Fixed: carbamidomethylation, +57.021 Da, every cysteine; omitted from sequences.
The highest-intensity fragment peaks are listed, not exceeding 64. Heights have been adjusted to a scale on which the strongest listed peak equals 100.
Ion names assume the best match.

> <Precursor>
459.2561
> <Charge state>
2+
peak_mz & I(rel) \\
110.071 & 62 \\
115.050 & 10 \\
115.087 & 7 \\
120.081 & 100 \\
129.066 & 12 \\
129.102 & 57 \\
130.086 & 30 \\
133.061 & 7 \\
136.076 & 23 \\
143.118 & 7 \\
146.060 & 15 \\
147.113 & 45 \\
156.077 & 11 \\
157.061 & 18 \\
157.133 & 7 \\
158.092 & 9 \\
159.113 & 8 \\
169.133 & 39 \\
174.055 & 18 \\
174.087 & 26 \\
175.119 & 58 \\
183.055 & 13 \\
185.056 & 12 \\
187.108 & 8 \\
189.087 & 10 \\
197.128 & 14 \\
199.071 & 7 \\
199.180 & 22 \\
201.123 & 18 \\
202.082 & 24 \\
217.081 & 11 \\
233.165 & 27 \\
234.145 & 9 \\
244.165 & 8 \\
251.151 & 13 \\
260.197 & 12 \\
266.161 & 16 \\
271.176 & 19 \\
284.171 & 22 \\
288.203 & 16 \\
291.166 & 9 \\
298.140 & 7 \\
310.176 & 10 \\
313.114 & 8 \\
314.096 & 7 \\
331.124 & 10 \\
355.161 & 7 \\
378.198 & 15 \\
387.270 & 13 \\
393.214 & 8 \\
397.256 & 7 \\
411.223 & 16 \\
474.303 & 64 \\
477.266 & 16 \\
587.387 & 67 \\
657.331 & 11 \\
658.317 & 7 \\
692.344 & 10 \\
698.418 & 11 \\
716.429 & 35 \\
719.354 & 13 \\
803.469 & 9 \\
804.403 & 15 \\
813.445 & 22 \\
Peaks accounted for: 175.119 y(1) +R | 288.203 y(2) +I | 387.270 y(3) +V | 474.303 y(4) +S | 587.387 y(5) +L | 716.429 y(6) +E | 803.469 y(7) +S | 202.082 b(2) +NS | 331.124 b(3) +E | 158.092 y(1)-NH3 | 271.176 y(2)-NH3 | 698.418 y(6)-H2O | 185.056 b(2)-NH3 | 313.114 b(3)-H2O | 314.096 b(3)-NH3 | 174.087 a(2)
Ranking:
1) NSELSVIR - 0.99
Modifications: none | Chemical formula: C38H68N12O14 | Explained intensity: 31% | Bond coverage: 7 of 7 | Protein match: Regulatory protein zeste (SFRICE_002719, A0A2H1W046) | Species: Spodoptera frugiperda | Neutral mass: 916.498 Da | Stretches of unproven order: none

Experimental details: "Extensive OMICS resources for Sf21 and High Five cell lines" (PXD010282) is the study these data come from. The study covers Spodoptera frugiperda and Trichoplusia ni. The sample: strain: Sf21; material: cells; extract: tryptic peptides, high pH reversed-phase prefractionated; method: MaxQuant Andromeda peak list, HCD FTMS. The proteins were cleaved with trypsin. Multiply charged fragments may be listed at their singly charged m/z, since the data were charge-deconvoluted.